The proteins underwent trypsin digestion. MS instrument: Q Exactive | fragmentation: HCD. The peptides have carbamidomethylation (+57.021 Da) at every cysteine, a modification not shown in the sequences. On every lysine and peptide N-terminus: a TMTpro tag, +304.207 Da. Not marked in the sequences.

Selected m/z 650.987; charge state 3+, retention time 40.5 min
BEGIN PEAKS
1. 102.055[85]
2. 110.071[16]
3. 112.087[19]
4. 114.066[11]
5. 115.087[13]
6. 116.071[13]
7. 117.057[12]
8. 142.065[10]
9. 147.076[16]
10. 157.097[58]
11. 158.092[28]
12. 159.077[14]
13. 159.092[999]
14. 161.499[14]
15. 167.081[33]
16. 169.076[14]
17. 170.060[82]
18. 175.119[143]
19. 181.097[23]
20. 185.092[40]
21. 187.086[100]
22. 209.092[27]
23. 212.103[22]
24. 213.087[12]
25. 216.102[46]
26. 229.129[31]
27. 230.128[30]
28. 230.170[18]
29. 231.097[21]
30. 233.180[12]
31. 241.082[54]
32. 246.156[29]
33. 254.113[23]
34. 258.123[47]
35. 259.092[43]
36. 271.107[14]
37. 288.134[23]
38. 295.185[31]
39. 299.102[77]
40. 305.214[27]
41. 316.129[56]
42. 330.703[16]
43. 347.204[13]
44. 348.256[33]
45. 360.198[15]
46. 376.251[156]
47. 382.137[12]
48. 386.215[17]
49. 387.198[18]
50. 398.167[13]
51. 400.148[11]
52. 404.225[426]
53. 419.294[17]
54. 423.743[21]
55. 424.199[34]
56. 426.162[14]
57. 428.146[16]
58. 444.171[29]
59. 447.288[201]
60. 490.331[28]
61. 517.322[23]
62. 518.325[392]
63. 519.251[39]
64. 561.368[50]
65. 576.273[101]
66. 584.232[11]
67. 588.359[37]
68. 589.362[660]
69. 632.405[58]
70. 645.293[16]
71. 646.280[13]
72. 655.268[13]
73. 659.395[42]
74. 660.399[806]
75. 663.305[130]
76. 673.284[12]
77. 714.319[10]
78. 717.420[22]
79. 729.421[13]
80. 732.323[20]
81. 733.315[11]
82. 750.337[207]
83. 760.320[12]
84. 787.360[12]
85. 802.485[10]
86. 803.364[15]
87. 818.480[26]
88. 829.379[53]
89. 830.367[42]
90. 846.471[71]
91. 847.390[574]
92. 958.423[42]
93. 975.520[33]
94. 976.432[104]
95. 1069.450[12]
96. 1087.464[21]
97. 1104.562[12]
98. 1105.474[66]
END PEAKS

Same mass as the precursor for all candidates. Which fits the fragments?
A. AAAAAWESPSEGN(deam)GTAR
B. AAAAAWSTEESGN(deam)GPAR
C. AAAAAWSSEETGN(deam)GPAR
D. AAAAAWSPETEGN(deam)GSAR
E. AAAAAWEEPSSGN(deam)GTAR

Final answer: E, AAAAAWEEPSSGN(deam)GTAR. How many b and y ions match? 16 for A, 10 for B, 10 for C, 10 for D and 21 for E.

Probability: 99%
Fragment annotation: {"y1": 175.119, "y2": 246.156, "y3": 347.204, "y4": 404.225, "y5": 519.251, "y6": 576.273, "y7": 663.305, "y8": 750.337, "y9": 847.390, "y9²⁺": 424.199, "y10": 976.432, "y11": 1105.474, "y12²⁺": 646.280, "b1": 376.251, "b2": 447.288, "b3": 518.325, "b4": 589.362, "b5": 660.399, "b6": 846.471, "b7": 975.520, "b8": 1104.562, "y1-NH3": 158.092, "y2-NH3": 229.129, "y4-H2O": 386.215, "y4-NH3": 387.198, "y7-H2O": 645.293, "y8-H2O": 732.323, "y8-NH3": 733.315, "y9-H2O": 829.379, "y9-NH3": 830.367, "y10-H2O": 958.423, "y11-H2O": 1087.464, "y13-NH3²⁺": 673.284, "a1": 348.256, "a2": 419.294, "a3": 490.331, "a4": 561.368, "a5": 632.405, "a6": 818.480, "int(PS-CO)": 157.097, "int(GT)": 159.077, "int(PS-H2O)": 167.081, "int(PS)": 185.092, "int(AW-CO)": 230.128, "int(EE-CO)": 231.097, "int(EE-H2O)": 241.082, "int(AW)": 258.123, "int(EE)": 259.092, "int(WE-CO)": 288.134, "int(WE)": 316.129, "int(PSSGN(deam))": 444.171, "immonium E": 102.055, "immonium R-NH3": 112.087, "immonium W": 159.092, "intact tag": 305.214}